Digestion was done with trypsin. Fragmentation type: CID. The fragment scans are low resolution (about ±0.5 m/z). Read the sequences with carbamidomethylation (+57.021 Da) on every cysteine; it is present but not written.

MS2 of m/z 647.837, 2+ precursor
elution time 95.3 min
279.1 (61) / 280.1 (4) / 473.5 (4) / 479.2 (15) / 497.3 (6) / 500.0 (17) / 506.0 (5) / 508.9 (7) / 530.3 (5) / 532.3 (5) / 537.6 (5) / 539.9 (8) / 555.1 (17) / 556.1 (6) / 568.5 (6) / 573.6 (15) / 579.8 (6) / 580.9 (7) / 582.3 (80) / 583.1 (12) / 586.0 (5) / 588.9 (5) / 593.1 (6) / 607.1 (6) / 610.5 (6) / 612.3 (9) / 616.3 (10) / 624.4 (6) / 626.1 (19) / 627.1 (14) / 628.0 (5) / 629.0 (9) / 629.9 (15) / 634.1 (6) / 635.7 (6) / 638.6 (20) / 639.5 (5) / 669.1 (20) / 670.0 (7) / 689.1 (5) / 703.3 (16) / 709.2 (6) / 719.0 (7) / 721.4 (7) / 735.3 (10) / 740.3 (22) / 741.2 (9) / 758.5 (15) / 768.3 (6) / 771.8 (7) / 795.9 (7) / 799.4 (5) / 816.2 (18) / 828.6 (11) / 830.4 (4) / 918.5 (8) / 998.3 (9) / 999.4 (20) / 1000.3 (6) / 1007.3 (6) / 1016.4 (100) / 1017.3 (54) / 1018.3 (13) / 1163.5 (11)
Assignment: EASGPINFTVFL
Confidence: almost certain
Close rivals: none
Chemical formula: C61H91N13O18 | Theoretical neutral mass: 1293.6605 Da | Backbone bonds with an ion: 6 of 11 | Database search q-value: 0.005 | Order not fixed by the main ion series: E1-S3, G4-I6, T9-V10
Fragment ions: 1016.4: b10 | 279.1: y2 | 1017.3: b10 13C | 740.3: y6 | 638.6: p-H2O^2 | 999.4: b10-NH3 | 669.1: b7 | 626.1: y5 | 816.2: b8 | 555.1: b6 | 479.2: y4 | 1163.5: b11 | 741.2: y6 13C | 998.3: b10-H2O | 670.0: b7 13C | 1007.3: y9 | 556.1: b6 13C | 1000.3: b10-NH3 13C